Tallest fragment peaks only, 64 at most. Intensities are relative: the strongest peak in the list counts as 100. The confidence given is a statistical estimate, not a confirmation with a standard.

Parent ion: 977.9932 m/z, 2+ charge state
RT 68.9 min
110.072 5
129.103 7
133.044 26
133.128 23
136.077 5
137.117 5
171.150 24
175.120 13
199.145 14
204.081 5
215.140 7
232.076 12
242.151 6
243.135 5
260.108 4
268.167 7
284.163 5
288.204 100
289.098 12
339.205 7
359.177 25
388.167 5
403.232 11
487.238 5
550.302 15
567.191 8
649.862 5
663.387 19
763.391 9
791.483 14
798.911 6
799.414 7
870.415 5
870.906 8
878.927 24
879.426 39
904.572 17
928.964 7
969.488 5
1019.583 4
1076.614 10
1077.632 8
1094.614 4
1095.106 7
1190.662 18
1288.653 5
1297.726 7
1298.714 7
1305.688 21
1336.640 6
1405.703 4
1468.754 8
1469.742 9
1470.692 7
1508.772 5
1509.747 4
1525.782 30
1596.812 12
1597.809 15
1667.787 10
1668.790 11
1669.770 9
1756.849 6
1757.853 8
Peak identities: 175.120 [y1], 288.204 [y2], 403.232 [y3], 550.302 [y4], 663.387 [y5], 791.483 [y6], 904.572 [y7], 1076.614 [y9], 1190.662 [y10], 1305.688 [y11], 1468.754 [y12], 1525.782 [y13], 763.391 [y13++], 1596.812 [y14], 798.911 [y14++], 1756.849 [y15], 878.927 [y15++], 199.145 [b2], 359.177 [b3], 487.238 [b5], 1667.787 [b15], 1288.653 [y11-NH3], 870.415 [y15-NH3++], 171.150 [a2], 969.488 [prec-NH3++], 204.081 [internal-C(cam)A-CO], 232.076 [internal-C(cam)A], 260.108 [internal-VC(cam)], 289.098 [internal-C(cam)AG], 388.167 [internal-VC(cam)AG], 133.044 [imm. C(cam)], 136.077 [imm. Y], 799.414 [y14++ 13C], 879.426 [y15++ 13C], 1597.809 [y14 13C], 1668.790 [b15 13C], 1757.853 [y15 13C]
ID: VVC(cam)AGYDNGDIKLFDLR 0.99
Backbone bonds with an ion: 14 of 16 | Protein: Dynein axonemal assembly factor 10 (DNAAF10, Q96MX6) | Protein's organism: Homo sapiens | Neutral mass: 1953.972 Da

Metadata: Source species: Homo sapiens. Sample conditions: extract: whole proteome; method: triplex SILAC (light/medium/heavy), basic reversed-phase fractionation, Q Exactive; silac mix: light DMSO, medium lenalidomide 1 uM, heavy lenalidomide 10 uM; fraction: 15. Digestion of the proteins employed trypsin. The peptide ions were fragmented by HCD.